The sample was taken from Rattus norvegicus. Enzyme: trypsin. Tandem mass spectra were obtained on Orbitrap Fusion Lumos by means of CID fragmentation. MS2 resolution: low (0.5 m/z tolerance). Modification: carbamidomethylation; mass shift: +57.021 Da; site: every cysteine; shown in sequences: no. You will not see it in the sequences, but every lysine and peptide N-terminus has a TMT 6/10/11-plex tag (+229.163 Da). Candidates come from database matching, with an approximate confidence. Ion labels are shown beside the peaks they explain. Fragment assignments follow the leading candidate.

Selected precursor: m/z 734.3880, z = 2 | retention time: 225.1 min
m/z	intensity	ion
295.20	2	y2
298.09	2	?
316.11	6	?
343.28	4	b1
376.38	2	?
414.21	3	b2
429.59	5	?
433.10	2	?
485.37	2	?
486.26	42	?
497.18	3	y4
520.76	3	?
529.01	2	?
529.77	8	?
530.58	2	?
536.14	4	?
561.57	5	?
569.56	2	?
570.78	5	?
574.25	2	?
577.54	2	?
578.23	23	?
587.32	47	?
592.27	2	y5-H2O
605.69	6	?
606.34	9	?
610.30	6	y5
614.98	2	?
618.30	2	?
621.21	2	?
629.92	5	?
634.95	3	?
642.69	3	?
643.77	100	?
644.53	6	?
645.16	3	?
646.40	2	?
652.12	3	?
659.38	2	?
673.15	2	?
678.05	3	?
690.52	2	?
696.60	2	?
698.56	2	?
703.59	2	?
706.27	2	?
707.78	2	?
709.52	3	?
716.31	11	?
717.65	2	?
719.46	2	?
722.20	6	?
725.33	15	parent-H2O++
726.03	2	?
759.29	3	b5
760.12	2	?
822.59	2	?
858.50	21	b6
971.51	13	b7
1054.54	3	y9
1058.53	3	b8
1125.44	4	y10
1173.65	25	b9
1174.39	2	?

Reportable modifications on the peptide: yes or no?
No modification to report.

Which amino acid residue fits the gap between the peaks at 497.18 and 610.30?
The observed gap, 113.12, agrees with the residue mass of leucine or isoleucine (L/I), 113.08.

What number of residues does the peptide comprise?
Length: 11 residues.

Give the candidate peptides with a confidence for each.
IACANVLSDLY 99%